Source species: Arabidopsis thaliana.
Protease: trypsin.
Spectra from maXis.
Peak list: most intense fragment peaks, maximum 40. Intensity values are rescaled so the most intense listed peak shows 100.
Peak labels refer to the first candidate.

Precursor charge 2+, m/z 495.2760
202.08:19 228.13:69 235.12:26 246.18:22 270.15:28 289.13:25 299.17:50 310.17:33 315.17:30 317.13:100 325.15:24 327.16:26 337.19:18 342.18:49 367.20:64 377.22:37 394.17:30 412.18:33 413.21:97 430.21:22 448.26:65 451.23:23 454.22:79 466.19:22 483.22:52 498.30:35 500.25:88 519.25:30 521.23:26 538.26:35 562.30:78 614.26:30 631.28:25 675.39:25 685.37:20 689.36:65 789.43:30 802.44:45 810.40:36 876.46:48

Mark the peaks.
[(246.18, "y2"), (299.17, "int. INA"), (315.17, "b3"), (317.13, "int. NAM"), (342.18, "int. NIN"), (377.22, "y3"), (413.21, "int. NINA"), (430.21, "int. INAM"), (448.26, "y4"), (562.30, "y5"), (675.39, "y6"), (789.43, "y7"), (876.46, "y8")]

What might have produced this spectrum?
ISNINAMVK
Estimated confidence: 0.99

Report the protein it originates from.
Chaperonin CPN60-like 1, mitochondrial (At2g33210, Q8L7B5), residues 258 to 266 (not unique: other genes encoding it, 3).